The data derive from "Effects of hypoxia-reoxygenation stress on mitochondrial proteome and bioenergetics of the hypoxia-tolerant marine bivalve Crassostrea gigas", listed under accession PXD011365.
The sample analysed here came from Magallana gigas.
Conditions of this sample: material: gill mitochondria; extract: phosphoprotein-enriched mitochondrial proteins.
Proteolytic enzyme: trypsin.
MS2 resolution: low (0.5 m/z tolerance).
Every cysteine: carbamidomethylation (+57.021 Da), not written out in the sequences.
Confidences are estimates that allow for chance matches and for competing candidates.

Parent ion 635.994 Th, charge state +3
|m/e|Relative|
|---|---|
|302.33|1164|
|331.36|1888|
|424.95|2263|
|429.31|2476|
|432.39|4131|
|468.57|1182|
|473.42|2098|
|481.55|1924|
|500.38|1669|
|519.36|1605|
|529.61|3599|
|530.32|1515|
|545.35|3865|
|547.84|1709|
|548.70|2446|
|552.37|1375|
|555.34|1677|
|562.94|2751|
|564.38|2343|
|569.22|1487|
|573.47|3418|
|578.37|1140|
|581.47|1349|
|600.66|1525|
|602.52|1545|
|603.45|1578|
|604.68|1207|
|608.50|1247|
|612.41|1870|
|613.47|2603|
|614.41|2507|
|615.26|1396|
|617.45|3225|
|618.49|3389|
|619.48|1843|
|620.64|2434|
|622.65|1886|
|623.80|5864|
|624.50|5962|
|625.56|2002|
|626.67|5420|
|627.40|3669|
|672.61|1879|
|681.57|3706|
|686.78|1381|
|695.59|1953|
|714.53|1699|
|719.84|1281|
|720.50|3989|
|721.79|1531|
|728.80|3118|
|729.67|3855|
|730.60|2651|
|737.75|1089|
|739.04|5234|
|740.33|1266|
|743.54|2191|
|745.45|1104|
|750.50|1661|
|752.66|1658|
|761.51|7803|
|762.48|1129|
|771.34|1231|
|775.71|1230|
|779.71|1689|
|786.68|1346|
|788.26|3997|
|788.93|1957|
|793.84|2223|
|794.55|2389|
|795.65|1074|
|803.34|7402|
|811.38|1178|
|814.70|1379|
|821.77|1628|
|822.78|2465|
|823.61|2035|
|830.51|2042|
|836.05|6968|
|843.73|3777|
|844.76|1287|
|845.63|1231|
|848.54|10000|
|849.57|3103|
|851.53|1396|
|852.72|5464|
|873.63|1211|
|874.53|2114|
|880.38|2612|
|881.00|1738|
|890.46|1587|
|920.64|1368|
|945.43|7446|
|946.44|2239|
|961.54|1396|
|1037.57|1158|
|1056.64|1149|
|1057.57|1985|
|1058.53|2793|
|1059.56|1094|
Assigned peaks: 331.36 y3; 432.39 y4; 473.42 b9^2; 481.55 y9^2; 529.61 b10^2; 545.35 y5; 573.47 b11^2; 581.47 y11^2; 681.57 b13^2; 695.59 y13^2; 745.45 b7; 752.66 y14^2; 761.51 y7; 762.48 y7 M+1; 788.26 b15^2; 803.34 y15^2; 830.51 y8-H2O; 836.05 b16-H2O^2; 848.54 y8; 849.57 y8 M+1; 852.72 y16^2; 945.43 b9; 946.44 b9 M+1; 961.54 y9; 1058.53 b10; 1059.56 b10 M+1
Best match: SDVTNLDEALSESITIAK, very high, 99%
Modified residues: none | Bonds covered: 11 of 17 | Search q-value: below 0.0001 | Order taken from the database: S1-D2, L6-D7, E8-A9, E12-S13, I16-K18